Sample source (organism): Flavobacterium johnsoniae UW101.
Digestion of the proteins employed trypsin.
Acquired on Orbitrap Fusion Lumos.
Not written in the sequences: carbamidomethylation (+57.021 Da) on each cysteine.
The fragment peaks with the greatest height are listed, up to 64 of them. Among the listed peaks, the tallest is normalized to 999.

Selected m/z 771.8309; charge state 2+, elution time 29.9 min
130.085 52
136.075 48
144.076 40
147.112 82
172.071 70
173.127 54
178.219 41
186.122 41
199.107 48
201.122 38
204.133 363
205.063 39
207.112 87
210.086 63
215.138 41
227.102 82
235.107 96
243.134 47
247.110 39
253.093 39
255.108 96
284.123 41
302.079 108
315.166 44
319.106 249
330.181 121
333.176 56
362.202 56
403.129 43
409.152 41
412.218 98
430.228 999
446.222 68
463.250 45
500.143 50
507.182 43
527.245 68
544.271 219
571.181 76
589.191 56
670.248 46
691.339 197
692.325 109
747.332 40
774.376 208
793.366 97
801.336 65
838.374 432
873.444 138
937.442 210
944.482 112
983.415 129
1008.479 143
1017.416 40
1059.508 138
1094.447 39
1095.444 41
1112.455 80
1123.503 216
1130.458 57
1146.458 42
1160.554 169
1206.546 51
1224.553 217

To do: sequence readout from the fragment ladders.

Precursor: m/z 771.8309; charge: 2+; neutral mass: 1541.647 Da.

y series | from C-terminus | start H2O + H+ (19.018):
y1 147.112: +128.094 = K
y2 204.133: +57.021 = G
y3 333.176: +129.043 = E
y4 430.228: +97.052 = P
y5 544.271: +114.043 = N
y6 691.339: +147.068 = F
y7 838.374: +147.035 = M(+15.99)
y8 937.442: +99.068 = V
y9 1008.479: +71.037 = A
y10 1123.503: +115.024 = D
y11 1224.553: +101.050 = T
Step from the last y ion to MH+: 318.10 = a gap, left open

Starting from a proton (1.007), the b series reads from the N-terminus:
b2 172.071: +171.064 = a gap consistent with G + N
b3 319.106: +147.035 = M(+15.99)

From these steps alone: <171.064>M(ox)TDAVM(ox)FNPEGK.

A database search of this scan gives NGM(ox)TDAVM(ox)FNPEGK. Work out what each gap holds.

NG accounts for the 171.064 gap (calc. 171.064).
Peptide mass: 1541.649 Da (calculated).

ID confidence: 0.99
Interpreted peaks: 130.085 -> y1-17, 144.076 -> a2, 147.112 -> y1, 172.071 -> b2, 186.122 -> y2-18, 199.107 -> internal-PE-28, 204.133 -> y2, 205.063 -> internal-GM(ox), 227.102 -> internal-PE, 247.110 -> internal-VM(ox), 255.108 -> b3-64, 284.123 -> internal-PEG, 302.079 -> b3-17, 315.166 -> y3-18, 319.106 -> b3, 333.176 -> y3, 403.129 -> b4-17, 409.152 -> internal-M(ox)FN, 412.218 -> y4-18, 430.228 -> y4, 527.245 -> y5-17, 544.271 -> y5, 589.191 -> b6-17, 691.339 -> y6, 774.376 -> y7-64, 838.374 -> y7, 873.444 -> y8-64, 937.442 -> y8, 944.482 -> y9-64, 1008.479 -> y9, 1059.508 -> y10-64, 1123.503 -> y10, 1160.554 -> y11-64, 1206.546 -> y11-18, 1224.553 -> y11